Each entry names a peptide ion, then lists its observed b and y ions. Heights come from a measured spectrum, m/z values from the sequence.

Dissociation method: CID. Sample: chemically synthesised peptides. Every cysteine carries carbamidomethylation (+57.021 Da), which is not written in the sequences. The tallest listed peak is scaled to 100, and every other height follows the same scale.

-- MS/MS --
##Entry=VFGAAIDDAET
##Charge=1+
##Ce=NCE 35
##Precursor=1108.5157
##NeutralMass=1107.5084
M/Z  RA  assignment
446.240  4  b5
559.324  12  b6
663.283  5  y6
674.351  9  b7
734.320  5  y7
789.378  15  b8
805.357  5  y8
860.415  30  b9
862.379  15  y9
989.457  100  b10
1009.447  2  y10

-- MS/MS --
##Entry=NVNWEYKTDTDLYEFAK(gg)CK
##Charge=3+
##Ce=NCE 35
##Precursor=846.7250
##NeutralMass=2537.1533
M/Z  RA  assignment
307.143  12  y2
310.663  2  y4²⁺
328.162  7  b3
384.197  7  y5²⁺
448.718  3  y6²⁺
514.241  11  b4
518.248  2  b8²⁺
530.250  13  y7²⁺
549.281  47  y3
575.762  2  b9²⁺
586.792  17  y8²⁺
620.318  49  y4
626.286  7  b10²⁺
643.283  12  b5
644.306  10  y9²⁺
683.799  20  b11²⁺
694.829  12  y10²⁺
740.341  15  b12²⁺
752.343  7  y11²⁺
767.387  73  y5
802.867  18  y12²⁺
806.347  24  b6
821.873  19  b13²⁺
866.914  7  y13²⁺
886.394  14  b14²⁺
896.429  62  y6
934.442  4  b7
948.446  21  y14²⁺
959.928  6  b15²⁺
995.447  14  b16²⁺
1012.967  18  y15²⁺
1035.489  4  b8
1059.493  41  y7
1106.007  11  y16²⁺
1116.516  17  b17²⁺
1150.516  7  b9
1163.028  100  y17²⁺
1172.577  10  y8
1196.531  10  b18²⁺
1212.562  2  y18²⁺
1251.564  4  b10
1287.604  3  y9
1366.591  11  b11
1479.675  9  b12
1642.738  1  b13
1771.781  2  b14

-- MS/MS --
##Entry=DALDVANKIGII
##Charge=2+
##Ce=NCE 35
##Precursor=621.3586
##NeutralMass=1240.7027
M/Z  RA  assignment
187.071  1  b2
245.186  12  y2
300.155  5  b3
302.207  18  y3
415.292  30  y4
470.759  3  b9²⁺
471.785  3  y9²⁺
499.269  31  b10²⁺
514.251  45  b5
528.327  17  y10²⁺
543.386  18  y5
555.811  100  b11²⁺
563.845  3  y11²⁺
585.288  35  b6
657.429  29  y6
699.331  9  b7
728.466  63  y7
827.426  27  b8
940.510  77  b9
942.562  18  y9
997.531  89  b10
1110.615  14  b11

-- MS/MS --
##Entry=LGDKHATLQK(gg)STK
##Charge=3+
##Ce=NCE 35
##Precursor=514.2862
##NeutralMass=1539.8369
M/Z  RA  assignment
171.113  3  b2
311.669  8  b6²⁺
335.193  14  y3
353.198  14  y5²⁺
362.193  24  b7²⁺
409.740  17  y6²⁺
414.235  4  b4
418.735  32  b8²⁺
460.264  8  y7²⁺
482.764  32  b9²⁺
495.783  100  y8²⁺
551.294  5  b5
564.312  20  y9²⁺
577.330  40  y4
603.833  24  b10²⁺
622.331  13  b6
628.359  9  y10²⁺
647.349  24  b11²⁺
685.873  22  y11²⁺
697.873  10  b12²⁺
705.389  35  y5
714.384  34  y12²⁺
723.378  12  b7
818.473  12  y6
836.462  2  b8
919.521  4  y7

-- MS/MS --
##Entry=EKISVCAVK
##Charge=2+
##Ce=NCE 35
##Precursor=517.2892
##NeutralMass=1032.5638
M/Z  RA  assignment
147.113  2  y1
246.181  3  y2
258.145  8  b2
317.218  4  y3
371.229  24  b3
388.720  3  y7²⁺
444.236  2  b8²⁺
452.768  29  y8²⁺
458.261  3  b4
477.249  22  y4
557.329  2  b5
576.317  13  y5
663.349  78  y6
776.433  100  y7
788.397  2  b7
887.466  8  b8

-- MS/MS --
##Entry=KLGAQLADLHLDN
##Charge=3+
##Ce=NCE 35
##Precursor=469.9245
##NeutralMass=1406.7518
M/Z  RA  assignment
133.061  2  y1
242.186  4  b2
248.088  4  y2
249.655  9  b5²⁺
306.197  35  b6²⁺
341.716  100  b7²⁺
361.172  4  y3
363.674  7  y6²⁺
370.245  6  b4
399.229  48  b8²⁺
455.735  13  y8²⁺
498.231  41  y4
524.301  13  b10²⁺
555.283  4  y10²⁺
580.843  20  b11²⁺
583.794  4  y11²⁺
611.315  57  y5
638.356  100  b12²⁺
640.336  4  y12²⁺
682.425  7  b7
726.342  69  y6
797.379  20  y7
910.463  4  y8

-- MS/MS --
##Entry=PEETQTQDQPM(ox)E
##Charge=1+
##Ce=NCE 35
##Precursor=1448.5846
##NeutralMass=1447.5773
M/Z  RA  assignment
457.193  3  b4
520.207  4  y4
585.251  12  b5
635.234  1  y5
686.299  5  b6
763.293  5  y6
814.358  22  b7
864.340  10  y7
929.385  65  b8
992.399  3  y8
1057.443  100  b9
1093.447  6  y9
1154.496  3  b10
1222.489  4  y10
1301.531  16  b11

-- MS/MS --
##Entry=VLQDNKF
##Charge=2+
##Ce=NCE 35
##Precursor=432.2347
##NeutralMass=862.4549
M/Z  RA  assignment
166.086  24  y1
213.160  40  b2
294.181  4  y2
326.158  17  y5²⁺
341.218  21  b3
349.695  21  b6²⁺
382.701  8  y6²⁺
408.224  12  y3
456.245  8  b4
523.251  26  y4
570.288  4  b5
651.310  100  y5
698.383  26  b6
764.394  6  y6

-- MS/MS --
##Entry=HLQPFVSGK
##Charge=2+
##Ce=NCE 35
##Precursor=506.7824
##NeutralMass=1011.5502
M/Z  RA  assignment
204.134  7  y2
251.150  100  b2
291.166  23  y3
312.169  2  b5²⁺
361.703  19  b6²⁺
379.209  18  b3
390.235  7  y4
438.253  2  y8²⁺
537.303  2  y5
623.330  4  b5
634.356  91  y6
722.398  22  b6
762.414  81  y7
809.430  9  b7
866.452  8  b8
875.499  48  y8

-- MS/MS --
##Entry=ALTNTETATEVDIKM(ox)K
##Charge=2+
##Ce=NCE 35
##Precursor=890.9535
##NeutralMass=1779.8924
M/Z  RA  assignment
294.148  15  y2
422.243  25  y3
501.267  15  b5
535.327  55  y4
630.309  10  b6
650.354  45  y5
691.348  10  y12²⁺
731.357  10  b7
744.383  15  b14²⁺
748.369  35  y13²⁺
749.423  45  y6
798.893  85  y14²⁺
802.394  15  b8
817.901  5  b15²⁺
855.435  25  y15²⁺
878.465  35  y7
903.442  5  b9
979.513  80  y8
1032.484  20  b10
1050.550  50  y9
1131.553  25  b11
1151.598  100  y10
1246.580  35  b12
1280.640  40  y11
1359.664  15  b13
1381.688  20  y12
1487.759  10  b14
1495.731  10  y13
1634.794  10  b15